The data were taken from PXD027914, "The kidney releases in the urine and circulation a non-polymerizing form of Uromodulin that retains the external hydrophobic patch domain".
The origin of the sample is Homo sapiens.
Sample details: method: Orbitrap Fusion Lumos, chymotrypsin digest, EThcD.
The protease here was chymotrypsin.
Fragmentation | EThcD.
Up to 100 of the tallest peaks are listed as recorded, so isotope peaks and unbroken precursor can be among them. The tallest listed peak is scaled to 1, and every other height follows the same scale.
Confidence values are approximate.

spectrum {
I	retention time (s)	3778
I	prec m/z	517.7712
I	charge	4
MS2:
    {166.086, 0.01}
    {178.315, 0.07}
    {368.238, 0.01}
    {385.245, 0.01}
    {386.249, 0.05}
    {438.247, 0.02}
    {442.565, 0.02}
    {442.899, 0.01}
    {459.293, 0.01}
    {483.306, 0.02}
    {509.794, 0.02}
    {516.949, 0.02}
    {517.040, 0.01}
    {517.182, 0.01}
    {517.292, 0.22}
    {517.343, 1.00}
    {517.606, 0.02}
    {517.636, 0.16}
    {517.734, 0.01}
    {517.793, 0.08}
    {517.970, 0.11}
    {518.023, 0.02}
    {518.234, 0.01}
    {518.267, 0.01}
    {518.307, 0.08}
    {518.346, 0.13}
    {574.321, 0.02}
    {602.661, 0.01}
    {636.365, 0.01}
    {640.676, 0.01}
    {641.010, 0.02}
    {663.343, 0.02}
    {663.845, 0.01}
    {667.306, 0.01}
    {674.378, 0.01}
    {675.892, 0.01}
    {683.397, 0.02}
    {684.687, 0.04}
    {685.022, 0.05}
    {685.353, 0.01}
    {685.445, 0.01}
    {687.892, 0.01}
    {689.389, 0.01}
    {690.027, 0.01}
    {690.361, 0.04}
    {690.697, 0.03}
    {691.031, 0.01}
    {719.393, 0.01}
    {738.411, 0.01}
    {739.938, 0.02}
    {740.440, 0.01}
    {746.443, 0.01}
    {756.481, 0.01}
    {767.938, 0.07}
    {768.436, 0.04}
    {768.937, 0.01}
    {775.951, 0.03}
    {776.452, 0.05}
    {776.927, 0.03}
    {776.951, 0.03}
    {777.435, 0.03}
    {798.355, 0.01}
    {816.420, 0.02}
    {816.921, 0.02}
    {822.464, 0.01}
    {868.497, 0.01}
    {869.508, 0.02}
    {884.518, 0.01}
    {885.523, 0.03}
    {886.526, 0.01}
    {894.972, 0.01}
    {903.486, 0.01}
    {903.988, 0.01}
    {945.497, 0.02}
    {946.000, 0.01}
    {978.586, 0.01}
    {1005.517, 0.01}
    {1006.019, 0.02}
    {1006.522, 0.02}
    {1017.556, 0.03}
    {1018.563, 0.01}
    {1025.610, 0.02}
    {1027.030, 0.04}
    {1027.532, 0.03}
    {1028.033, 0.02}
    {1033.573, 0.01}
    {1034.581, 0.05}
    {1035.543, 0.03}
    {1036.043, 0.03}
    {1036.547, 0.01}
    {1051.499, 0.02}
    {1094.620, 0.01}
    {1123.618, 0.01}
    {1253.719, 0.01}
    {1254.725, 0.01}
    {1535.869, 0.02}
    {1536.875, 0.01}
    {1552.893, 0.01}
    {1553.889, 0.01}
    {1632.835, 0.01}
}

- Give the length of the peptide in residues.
  18 residues long.

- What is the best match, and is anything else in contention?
  YTRDRLVPGPVFGSKDNF (very high)

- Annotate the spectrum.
  438.247 -> c3; 641.010 -> c17^3 13C; 509.794 -> c8^2; 816.921 -> z15^2 13C; 816.420 -> z15^2; 1051.499 -> z10; 636.365 -> c11^2; 903.486 -> c16^2; 798.355 -> z7; 894.972 -> b16^2; 738.411 -> c13^2; 903.988 -> c16^2 13C; 690.027 -> precursor^3; 166.086 -> y1; 667.306 -> y6; 602.661 -> c16^3; 822.464 -> c6; 640.676 -> c17^3; 1632.835 -> z15+1

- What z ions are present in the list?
  z7, z10 and z15.

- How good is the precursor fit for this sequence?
  Using the theoretical m/z of 517.7707, one obtains an error of +0.9 ppm.